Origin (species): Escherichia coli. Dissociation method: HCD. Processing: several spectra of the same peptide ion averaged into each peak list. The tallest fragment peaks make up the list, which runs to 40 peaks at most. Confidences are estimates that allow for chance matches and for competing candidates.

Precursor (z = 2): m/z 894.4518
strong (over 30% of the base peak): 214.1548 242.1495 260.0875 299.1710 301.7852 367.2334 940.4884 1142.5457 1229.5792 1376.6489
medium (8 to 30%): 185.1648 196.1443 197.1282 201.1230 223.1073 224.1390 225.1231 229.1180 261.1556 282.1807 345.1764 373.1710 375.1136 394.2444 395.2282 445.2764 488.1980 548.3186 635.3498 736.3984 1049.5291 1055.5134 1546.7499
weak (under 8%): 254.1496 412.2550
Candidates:
  QLGLFSSDGFTSPLYR 99%
PTMs: none
Elemental formula: C82H122N20O25
Theoretical neutral mass: 1786.8890 Da
Explained intensity: 67%
Backbone bonds with an ion: 10 of 15
Protein: Inner membrane protein YejM (yejM, P0AD27)
Residues: 340-355
Organism: Escherichia coli
Peak annotations: {"y4+": 548.3186, "y5+ +S": 635.3498, "y6+ +T": 736.3984, "y8+ +GF": 940.4884, "y9+ +D": 1055.5134, "y10+ +S": 1142.5457, "y11+ +S": 1229.5792, "y12+ +F": 1376.6489, "y14+ +GL": 1546.7499, "b2+ +QL": 242.1495, "b3+ +G": 299.1710, "b4+ +L": 412.2550, "b2-H2O+": 224.1390, "b2-NH3+": 225.1231, "b4-H2O+": 394.2444, "b4-NH3+": 395.2282, "a2+": 214.1548, "internal-SDG": 260.0875, "internal-LF": 261.1556}